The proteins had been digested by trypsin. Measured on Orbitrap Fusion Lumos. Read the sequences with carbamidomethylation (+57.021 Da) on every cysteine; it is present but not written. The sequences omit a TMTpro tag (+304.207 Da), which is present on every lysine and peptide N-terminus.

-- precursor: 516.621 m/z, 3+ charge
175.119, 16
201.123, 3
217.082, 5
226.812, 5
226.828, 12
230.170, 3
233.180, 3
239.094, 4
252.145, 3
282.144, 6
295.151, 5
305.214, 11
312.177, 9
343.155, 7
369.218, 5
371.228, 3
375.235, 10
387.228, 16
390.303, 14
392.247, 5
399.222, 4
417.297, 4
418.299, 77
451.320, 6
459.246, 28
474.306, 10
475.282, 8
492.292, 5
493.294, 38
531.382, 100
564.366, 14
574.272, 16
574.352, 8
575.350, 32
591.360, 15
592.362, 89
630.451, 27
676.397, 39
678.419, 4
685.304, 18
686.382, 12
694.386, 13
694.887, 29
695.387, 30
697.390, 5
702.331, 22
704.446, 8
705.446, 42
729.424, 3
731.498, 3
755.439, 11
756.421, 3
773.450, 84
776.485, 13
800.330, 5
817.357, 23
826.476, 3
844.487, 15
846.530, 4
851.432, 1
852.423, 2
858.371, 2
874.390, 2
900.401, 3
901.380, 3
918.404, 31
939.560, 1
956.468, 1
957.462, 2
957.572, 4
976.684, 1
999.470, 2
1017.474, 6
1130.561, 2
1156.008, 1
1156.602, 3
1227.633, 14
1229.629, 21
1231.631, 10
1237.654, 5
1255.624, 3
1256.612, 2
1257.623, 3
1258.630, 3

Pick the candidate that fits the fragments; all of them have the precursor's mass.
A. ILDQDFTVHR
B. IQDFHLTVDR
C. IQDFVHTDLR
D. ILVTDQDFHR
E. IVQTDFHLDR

D. Matching b and y ions: 6 for A, 3 for B, 3 for C, 14 for D and 3 for E.

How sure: confident, 99%
Peak annotations: y1 175.119, y2 312.177, y3 459.246, y4 574.272, y5 702.331, y6 817.357, y7 918.404, y8 1017.474, y9 1130.561, b1 418.299, b2 531.382, b3 630.451, b4 731.498, b5 846.530, y2-NH3 295.151, y5-NH3 685.304, y5-NH3++ 343.155, y6-NH3 800.330, y7-H2O 900.401, y7-NH3 901.380, y8-H2O 999.470, a1 390.303, tag ion 305.214
Probably mixed in: STVLAPTTVVTR (3+), giving y3 375.235, y4 474.306, b2 493.294, y5 575.350, b3 592.362, y6 676.397, b4 705.446, y7 773.450, b5 776.485, y8 844.487, y9 957.572